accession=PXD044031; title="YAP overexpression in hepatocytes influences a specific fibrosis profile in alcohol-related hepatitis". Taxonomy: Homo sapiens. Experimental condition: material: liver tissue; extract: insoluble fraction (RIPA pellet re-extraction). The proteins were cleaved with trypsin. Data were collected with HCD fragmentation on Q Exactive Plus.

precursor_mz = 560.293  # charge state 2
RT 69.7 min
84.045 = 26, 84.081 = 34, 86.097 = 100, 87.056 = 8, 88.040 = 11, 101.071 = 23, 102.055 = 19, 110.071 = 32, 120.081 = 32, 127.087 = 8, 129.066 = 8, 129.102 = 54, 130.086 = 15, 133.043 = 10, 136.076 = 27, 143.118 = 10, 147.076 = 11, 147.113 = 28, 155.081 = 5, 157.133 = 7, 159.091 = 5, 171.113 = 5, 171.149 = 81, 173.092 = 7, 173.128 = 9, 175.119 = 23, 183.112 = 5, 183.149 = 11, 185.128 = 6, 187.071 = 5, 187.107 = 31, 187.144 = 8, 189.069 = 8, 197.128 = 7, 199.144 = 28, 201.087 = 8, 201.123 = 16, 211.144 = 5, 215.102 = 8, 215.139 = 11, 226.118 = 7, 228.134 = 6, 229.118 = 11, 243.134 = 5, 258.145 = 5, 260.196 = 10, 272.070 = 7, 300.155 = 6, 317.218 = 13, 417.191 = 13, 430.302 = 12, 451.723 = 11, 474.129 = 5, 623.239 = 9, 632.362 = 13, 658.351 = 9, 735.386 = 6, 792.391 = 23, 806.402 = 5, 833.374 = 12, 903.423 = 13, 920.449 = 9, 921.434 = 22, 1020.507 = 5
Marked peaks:
ion	m/z
y1 +K	147.113
y2 +L	260.196
y3 +G	317.218
y4 +L	430.302
y6 +SD	632.362
y7 +C[Carbamidomethyl]	792.391
y8 +Q[Deamidated]	921.434
y9 +V	1020.507
b2 +VV	199.144
y1-H2O	129.102
y1-NH3	130.086
y8-H2O	903.423
a2	171.149
imm K-NH3	84.081
imm L/I	86.097
imm D	88.040
imm C(cam)	133.043
Top hit: VVQ[Deamidated]C[Carbamidomethyl]SDLGLK, 65%; or VVQC[Carbamidomethyl]SDLGLK with an M+1 precursor, 25%
The extra dalton could be deamidation or an isotope peak.
Organism: Homo sapiens